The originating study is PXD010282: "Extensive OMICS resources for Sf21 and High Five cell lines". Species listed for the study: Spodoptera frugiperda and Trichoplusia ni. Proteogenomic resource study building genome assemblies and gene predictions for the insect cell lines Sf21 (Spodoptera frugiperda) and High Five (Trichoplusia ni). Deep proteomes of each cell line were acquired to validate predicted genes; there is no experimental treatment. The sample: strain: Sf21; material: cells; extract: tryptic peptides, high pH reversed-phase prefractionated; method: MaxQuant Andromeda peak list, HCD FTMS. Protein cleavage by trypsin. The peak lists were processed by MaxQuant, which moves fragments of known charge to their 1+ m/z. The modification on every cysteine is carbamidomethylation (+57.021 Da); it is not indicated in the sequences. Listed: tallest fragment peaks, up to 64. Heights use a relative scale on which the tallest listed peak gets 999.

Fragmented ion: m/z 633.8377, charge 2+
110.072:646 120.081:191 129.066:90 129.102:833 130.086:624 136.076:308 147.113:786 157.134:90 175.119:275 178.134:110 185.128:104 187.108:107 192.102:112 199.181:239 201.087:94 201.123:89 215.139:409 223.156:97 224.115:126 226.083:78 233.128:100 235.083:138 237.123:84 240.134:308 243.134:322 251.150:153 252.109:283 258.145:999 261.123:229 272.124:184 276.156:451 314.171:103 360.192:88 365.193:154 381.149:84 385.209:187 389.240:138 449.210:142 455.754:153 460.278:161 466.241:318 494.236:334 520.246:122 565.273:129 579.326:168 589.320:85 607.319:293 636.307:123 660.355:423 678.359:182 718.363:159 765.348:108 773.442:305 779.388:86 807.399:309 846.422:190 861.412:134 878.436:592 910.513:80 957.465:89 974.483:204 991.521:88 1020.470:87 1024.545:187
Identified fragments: imm. H (110.07) | y1-H2O (129.10) | y1-NH3 (130.09) | y1 (147.11) | internal LA-CO (157.13) | internal LA (185.13) | internal AE (201.09) | a2 (215.14) | internal HL-CO (223.16) | internal NH-CO (224.12) | b2 (243.13) | internal HL (251.15) | internal NH (252.11) | y2-H2O (258.15) | internal AEA (272.12) | y2 (276.16) | internal LAE (314.17) | internal NHL (365.19) | internal ENH (381.15) | internal LAEA (385.21) | y3 (389.24) | y8^2 (455.75) | y4 (460.28) | a4 (466.24) | b4 (494.24) | a5 (579.33) | y5 (589.32) | b5 (607.32) | y6 (660.36) | b6 (678.36) | y7 (773.44) | b7 (807.40) | b8-NH3 (861.41) | b8 (878.44) | b9 (991.52) | y9 (1024.55)
Plausible peptides:
- LENHLAEAIEK 99%
Precursor error: -0.6 ppm | Precursor neutral mass: 1265.661 Da | Stretches of unproven order: L1-E2